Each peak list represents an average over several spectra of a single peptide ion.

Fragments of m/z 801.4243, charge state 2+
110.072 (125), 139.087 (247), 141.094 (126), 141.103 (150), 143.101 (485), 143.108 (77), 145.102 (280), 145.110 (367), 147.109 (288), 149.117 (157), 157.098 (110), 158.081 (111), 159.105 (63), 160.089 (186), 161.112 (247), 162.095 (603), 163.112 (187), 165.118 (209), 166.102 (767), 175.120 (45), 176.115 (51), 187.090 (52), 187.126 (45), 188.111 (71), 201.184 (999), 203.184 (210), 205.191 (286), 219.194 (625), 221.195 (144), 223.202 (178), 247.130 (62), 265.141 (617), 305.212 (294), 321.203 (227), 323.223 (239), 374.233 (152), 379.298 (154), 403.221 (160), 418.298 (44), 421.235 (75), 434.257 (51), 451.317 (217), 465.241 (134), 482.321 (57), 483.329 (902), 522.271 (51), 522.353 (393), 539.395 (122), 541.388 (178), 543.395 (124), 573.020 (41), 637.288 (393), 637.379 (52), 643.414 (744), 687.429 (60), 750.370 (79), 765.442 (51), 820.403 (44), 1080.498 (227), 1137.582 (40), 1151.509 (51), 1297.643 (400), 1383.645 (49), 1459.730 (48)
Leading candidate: [iTRAQ8plex]-C[Carbamidomethyl]GDISGADAK[iTRAQ8plex]
Probability correct: 90%
Other candidates: n/a
Elemental formula: C52[13C]14H112N18[15N]2O23S
Bond coverage: 8 of 9
Protein match: Glutamate--cysteine ligase (gshA, P0A6W9)
Residues: 164-173
Organism: Escherichia coli
Order not fixed by the main ion series: G6-A7
Matched peaks: 305.212: cleaved tag, 451.317: y1, 465.241: b1, 522.271: b2, 522.353: y2, 637.288: b3, 637.379: y3, 750.370: b4, 765.442: y5, 1080.498: b8, 1137.582: y9, 1151.509: b9

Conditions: Sampled organism(s): Escherichia coli. The data were collected using HCD fragmentation.